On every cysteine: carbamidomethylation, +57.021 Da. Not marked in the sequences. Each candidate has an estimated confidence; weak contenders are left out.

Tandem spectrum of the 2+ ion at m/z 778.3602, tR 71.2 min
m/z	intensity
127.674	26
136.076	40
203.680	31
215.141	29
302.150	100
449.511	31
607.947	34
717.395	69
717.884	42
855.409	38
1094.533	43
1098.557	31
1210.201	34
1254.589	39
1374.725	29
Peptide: THFPPQFPAACPW
Probability: 0.90
PTMs: only the fixed ones; Elemental formula: C75H98N18O17S; Calculated mass: 1554.7078 Da; Precursor error: -1.3 ppm; Matched intensity: 36%; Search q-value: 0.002; Taxon: Aspergillus oryzae; Neutral mass: 1554.706 Da
Annotated peaks: 302.150 is y2, 855.409 is b7, 1094.533 is b10, 1254.589 is b11

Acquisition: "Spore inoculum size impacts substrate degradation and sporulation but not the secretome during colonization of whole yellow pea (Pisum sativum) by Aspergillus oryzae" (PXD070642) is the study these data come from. Organisms in this study: Lathyrus oleraceus and Aspergillus oryzae RIB40. Sample details: material: aqueous extract of colonized pea; time: 7 days; medium: whole yellow pea (solid-state fermentation). The proteins were cleaved with trypsin. The instrument was Orbitrap Exploris 480.